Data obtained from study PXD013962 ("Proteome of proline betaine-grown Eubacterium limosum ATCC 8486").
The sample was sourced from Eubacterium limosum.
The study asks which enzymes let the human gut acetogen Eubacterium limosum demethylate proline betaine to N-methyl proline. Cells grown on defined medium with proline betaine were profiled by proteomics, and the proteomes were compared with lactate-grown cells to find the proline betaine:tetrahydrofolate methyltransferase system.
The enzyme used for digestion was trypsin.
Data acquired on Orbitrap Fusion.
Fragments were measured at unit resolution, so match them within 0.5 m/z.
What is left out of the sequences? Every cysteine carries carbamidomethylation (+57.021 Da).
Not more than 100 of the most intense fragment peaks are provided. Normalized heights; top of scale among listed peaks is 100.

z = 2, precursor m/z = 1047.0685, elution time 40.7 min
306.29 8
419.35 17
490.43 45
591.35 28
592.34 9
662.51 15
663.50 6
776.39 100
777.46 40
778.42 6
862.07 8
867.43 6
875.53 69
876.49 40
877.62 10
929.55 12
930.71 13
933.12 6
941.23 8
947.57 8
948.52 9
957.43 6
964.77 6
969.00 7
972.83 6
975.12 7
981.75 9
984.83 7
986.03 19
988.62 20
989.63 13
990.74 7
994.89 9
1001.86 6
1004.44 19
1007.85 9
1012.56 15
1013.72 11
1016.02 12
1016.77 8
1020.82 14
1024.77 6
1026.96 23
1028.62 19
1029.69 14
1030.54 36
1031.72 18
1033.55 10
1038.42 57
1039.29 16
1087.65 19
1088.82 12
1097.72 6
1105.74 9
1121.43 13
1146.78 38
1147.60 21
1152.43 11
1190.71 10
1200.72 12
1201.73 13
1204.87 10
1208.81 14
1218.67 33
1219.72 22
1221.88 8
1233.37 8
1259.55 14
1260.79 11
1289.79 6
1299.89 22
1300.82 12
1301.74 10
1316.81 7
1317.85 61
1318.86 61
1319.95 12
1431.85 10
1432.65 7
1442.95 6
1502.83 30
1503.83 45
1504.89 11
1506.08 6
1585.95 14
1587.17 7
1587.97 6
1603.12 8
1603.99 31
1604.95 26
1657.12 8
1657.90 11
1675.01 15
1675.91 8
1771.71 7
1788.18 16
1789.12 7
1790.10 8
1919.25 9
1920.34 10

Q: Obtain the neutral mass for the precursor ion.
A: 2092.122 Da = 2 × (m/z − 1.00728).

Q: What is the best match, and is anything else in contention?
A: VLYTIDELTGLVNATAIMR
Assignment confidence: 0.99

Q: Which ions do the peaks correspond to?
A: 776.39 = y7; 875.53 = y8; 1317.85 = b12; 1318.86 = b12 isotope; 1038.42 = precursor-H2O^2+; 1503.83 = y14; 490.43 = y4; 876.49 = y8 isotope; 777.46 = y7 isotope; 1146.78 = y11; 1030.54 = b9-H2O; 1218.67 = b11; 1603.99 = b15; 1502.83 = b14; 591.35 = y5; 1604.95 = b15 isotope; 1219.72 = b11 isotope; 1147.60 = y11 isotope; 988.62 = y9; 1028.62 = y10-NH3; 1087.65 = b10-H2O; 1031.72 = b9-H2O isotope; 419.35 = y3; 1788.18 = b17; 662.51 = y6; 1675.01 = b16; 1585.95 = b15-H2O; 1029.69 = y10-NH3 isotope; 989.63 = y9 isotope; 1200.72 = b11-H2O; 929.55 = b8-H2O; 1088.82 = b10-H2O isotope; 1657.90 = b16-NH3; 1504.89 = y14 isotope; 1190.71 = a11; 1431.85 = b13; 592.34 = y5 isotope; 1105.74 = b10; 1675.91 = b16 isotope; 306.29 = y2; 941.23 = y17^2+; 947.57 = b8; 1789.12 = b17 isotope; 1289.79 = a12; 663.50 = y6 isotope

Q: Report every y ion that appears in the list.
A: y2, y3, y4, y5, y6, y7, y8, y9, y11, y14 and y17.